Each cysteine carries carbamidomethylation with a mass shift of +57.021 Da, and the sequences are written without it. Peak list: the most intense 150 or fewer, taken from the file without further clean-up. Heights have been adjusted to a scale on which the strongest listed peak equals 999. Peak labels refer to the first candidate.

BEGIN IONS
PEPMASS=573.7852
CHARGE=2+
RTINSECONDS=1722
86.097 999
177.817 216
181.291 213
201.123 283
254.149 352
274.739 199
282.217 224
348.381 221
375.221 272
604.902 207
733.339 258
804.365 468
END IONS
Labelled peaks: [(375.221, "y3 +LDK"), (733.339, "y7"), (804.365, "y8 +A"), (201.123, "b2 +LS"), (254.149, "b3-H2O"), (86.097, "imm(L/I)")]
Potential peptides:
1. LSAAADAGDLDK - highly likely
Calculated monoisotopic mass: 1145.5564 Da; Precursor mass error: -0.5 ppm; Intensity explained: 67%; Cleavages seen: 4 of 11; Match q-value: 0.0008; Neutral mass: 1145.556 Da; Stretches of unproven order: L1-S2, D6-D9, L10-K12

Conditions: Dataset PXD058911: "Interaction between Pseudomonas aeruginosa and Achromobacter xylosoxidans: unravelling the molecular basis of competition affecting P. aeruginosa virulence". Species listed for the study: Pseudomonas aeruginosa and Achromobacter xylosoxidans. Proteolysis was carried out with trypsin. The mass spectrometer used for acquisition was Q Exactive HF.